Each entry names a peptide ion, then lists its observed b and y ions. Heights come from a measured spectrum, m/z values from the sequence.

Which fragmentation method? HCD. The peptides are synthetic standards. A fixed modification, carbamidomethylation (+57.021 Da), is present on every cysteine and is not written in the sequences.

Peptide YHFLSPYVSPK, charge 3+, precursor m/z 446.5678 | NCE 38
147.113	300	y1
244.166	999	y2
301.130	779	b2
324.661	10	b5^2+
331.198	440	y3
345.695	80	y6^2+
373.187	20	b6^2+
430.266	180	y4
448.198	539	b3
561.282	60	b4
593.329	170	y5
648.314	110	b5
690.382	100	y6

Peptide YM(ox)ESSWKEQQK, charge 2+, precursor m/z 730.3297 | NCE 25
311.106	500	b2
648.798	500	y10^2+
1020.511	500	y8
1149.553	999	y9

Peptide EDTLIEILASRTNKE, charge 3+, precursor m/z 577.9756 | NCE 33
148.060	70	y1
245.077	260	b2
276.155	110	y2
346.124	200	b3
367.693	30	y6^2+
390.198	30	y3
403.212	150	y7^2+
459.209	50	b4
459.754	410	y8^2+
491.246	30	y4
516.296	490	y9^2+
580.817	999	y10^2+
637.359	909	y11^2+
647.347	50	y5
693.901	150	y12^2+
701.335	10	b6
734.379	230	y6
744.425	120	y13^2+
801.938	30	y14^2+
805.416	509	y7
918.500	470	y8
1031.584	170	y9
1160.627	110	y10
1273.711	20	y11

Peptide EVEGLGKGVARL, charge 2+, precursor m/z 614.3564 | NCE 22
229.118	220	b2
359.240	120	y3
415.182	160	b4
435.780	629	y9^2+
500.301	999	y10^2+
515.330	639	y5
528.266	400	b5
548.809	859	b11^2+
549.835	559	y11^2+
585.288	140	b6
643.425	200	y6
700.446	979	y7
713.383	180	b7
870.552	360	y9
999.595	390	y10

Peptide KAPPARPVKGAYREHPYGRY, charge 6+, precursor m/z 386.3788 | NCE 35
182.081	22	y1
200.139	110	b2
297.192	44	b3
311.195	22	b6^2+
328.164	999	y5^2+
338.182	22	y2
395.204	703	y3
414.200	11	y9^3+
437.879	22	y10^3+
456.886	121	y11^3+
499.585	33	y12^3+
539.265	22	y8^2+
558.267	900	y4
564.958	11	y14^3+
620.797	44	y9^2+
640.671	110	y16^3+
655.320	296	y5
656.315	154	y10^2+
659.359	88	b18^3+
673.022	66	y17^3+
684.826	252	y11^2+
748.873	44	y12^2+
792.379	11	y6
846.934	22	y14^2+

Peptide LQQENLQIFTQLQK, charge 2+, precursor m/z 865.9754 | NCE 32
147.113	140	y1
242.150	999	b2
275.171	210	y2
370.208	310	b3
388.255	360	y3
499.251	100	b4
516.314	240	y4
613.294	140	b5
617.362	579	y5
726.378	190	b6
764.430	989	y6
854.437	60	b7
877.514	599	y7
967.521	50	b8
1005.573	519	y8
1118.657	280	y9
1232.700	370	y10
1343.695	50	b11
1361.742	250	y11
1456.779	20	b12
1489.801	260	y12